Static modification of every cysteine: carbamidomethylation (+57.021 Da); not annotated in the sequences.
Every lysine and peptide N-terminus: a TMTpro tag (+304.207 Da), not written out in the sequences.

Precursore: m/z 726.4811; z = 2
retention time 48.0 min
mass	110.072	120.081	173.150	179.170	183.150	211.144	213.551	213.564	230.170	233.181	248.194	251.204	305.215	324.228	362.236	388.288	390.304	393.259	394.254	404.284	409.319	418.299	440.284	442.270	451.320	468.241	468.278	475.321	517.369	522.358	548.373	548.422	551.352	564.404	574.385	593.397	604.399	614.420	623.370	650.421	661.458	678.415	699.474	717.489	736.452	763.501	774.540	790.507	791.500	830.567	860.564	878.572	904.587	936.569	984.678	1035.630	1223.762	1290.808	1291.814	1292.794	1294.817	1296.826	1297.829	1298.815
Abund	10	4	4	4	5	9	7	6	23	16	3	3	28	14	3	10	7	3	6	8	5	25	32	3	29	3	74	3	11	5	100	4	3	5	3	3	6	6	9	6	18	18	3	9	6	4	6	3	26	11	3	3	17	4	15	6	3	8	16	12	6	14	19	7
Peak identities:
| m/z | ion |
|---|---|
| 183.150 | int. PL-CO |
| 211.144 | int. PL |
| 305.215 | cleaved tag |
| 324.228 | int. PLL |
| 440.284 | a1 |
| 451.320 | y1 |
| 468.278 | b1 |
| 548.373 | y2 |
| 650.421 | a3 |
| 661.458 | y3 |
| 678.415 | b3 |
| 763.501 | a4 |
| 774.540 | y4 |
| 791.500 | b4 |
| 904.587 | b5 |
| 984.678 | y6 |
First choice: YPLLLPK 95%
PTMs: only the fixed ones | Chemical formula: C59[13C]14H120N10[15N]4O15 | Calculated monoisotopic mass: 1450.9409 Da | Error: +4.7 ppm | Cleavages seen: 5 of 6 | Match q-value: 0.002 | Measured neutral mass: 1450.948 Da | Residues whose order the peaks leave open: P2-L3

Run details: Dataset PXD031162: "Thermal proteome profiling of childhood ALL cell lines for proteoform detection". This sample is of Homo sapiens origin. The enzyme used for digestion was trypsin. MS2 spectra: HCD, acquired on Q Exactive HF.